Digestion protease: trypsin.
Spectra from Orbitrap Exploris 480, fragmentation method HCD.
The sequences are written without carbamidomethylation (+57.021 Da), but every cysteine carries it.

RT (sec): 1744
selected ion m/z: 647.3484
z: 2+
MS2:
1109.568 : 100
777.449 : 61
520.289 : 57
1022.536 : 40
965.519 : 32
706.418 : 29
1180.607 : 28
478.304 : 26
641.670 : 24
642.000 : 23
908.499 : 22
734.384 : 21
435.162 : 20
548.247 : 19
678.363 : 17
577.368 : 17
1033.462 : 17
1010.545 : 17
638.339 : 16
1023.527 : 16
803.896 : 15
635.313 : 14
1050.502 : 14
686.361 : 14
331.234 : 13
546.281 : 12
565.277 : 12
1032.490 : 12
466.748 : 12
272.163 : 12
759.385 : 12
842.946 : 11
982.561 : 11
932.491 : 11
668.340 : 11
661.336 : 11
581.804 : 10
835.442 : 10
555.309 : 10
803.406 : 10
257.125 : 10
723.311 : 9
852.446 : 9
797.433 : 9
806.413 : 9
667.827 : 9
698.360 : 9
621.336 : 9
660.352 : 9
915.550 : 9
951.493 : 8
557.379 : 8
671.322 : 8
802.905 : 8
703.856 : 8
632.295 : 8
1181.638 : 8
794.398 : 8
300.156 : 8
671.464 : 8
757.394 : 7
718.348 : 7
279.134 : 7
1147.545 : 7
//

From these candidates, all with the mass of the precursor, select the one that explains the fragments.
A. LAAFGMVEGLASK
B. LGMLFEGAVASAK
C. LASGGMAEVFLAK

Answer: C
The number of matched b and y ions is 2 for A, 1 for B and 11 for C.

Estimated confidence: confident
Ions assigned:
mz,ion
272.163,b3+
300.156,int. AEV
331.234,y3+
478.304,y4+
546.281,y11-H2O++
577.368,y5+
581.804,y12-H2O++
638.339,prec-H2O++
706.418,y6+
777.449,y7+
908.499,y8+
965.519,y9+
1022.536,y10+
1109.568,y11+
1180.607,y12+